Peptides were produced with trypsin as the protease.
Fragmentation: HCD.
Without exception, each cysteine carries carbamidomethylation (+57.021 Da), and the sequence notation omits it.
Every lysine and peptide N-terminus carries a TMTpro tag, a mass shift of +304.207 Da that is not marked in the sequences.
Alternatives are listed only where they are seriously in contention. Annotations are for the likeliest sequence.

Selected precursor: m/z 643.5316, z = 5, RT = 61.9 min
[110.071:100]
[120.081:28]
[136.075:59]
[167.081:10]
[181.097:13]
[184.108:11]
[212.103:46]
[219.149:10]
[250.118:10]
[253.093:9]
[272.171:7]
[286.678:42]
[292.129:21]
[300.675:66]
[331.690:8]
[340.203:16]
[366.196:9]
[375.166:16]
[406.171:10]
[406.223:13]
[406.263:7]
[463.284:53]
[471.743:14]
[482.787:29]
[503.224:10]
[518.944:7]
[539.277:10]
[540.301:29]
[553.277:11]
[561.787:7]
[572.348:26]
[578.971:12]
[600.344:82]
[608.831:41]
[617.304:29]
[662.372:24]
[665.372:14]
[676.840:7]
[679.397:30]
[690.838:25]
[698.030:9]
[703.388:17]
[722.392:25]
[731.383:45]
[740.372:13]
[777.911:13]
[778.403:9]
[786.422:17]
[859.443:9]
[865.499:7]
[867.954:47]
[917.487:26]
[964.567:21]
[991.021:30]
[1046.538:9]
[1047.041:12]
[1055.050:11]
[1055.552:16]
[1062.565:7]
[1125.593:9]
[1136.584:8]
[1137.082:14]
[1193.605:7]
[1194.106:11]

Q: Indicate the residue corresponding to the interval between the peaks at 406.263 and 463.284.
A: The gap amounts to 57.021; the matching residue is glycine (G) at residue mass 57.021.

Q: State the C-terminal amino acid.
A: That is arginine (R).

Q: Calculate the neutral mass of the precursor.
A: Result 3212.622 Da; calc: (m/z − 1.00728) × 5.

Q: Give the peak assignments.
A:
272.171	y2 +PR
679.397	y6
340.203	y6^2
865.499	y8 +SV
964.567	y9 +V
482.787	y9^2
540.301	y10^2 +D
608.831	y11^2 +H
406.223	y11^3
665.372	y12^2 +L
722.392	y13^2 +N
786.422	y14^2 +Q
867.954	y15^2 +Y
578.971	y15^3
917.487	y16^2 +V
991.021	y17^2 +F
1055.050	y18^2 +Q
1136.584	y19^2 +Y
1193.605	y20^2 +N
406.263	b1 +T
463.284	b2 +G
600.344	b3 +H
300.675	b3^2
731.383	b4 +M
366.196	b4^2
471.743	b6^2 +PN
553.277	b7^2 +Y
617.304	b8^2 +Q
690.838	b9^2 +F
740.372	b10^2 +V
662.372	y6-NH3
331.690	y6-NH3^2
1062.565	y10-NH3
777.911	y14-NH3^2
859.443	y15-NH3^2
1046.538	y18-NH3^2
572.348	a3
703.388	a4
184.108	internal PN-CO
212.103	internal PN
253.093	internal HD
292.129	internal YQ
375.166	internal PNY
406.171	internal NYQ
503.224	internal PNYQ
110.071	immonium H
120.081	immonium F
136.075	immonium Y
1047.041	y18-NH3^2 M+1
1055.552	y18^2 M+1
1137.082	y19^2 M+1
1194.106	y20^2 M+1

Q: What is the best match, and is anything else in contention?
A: TGHMPNYQFVYQNLHDVSVPGPRPR
Reliability: near certain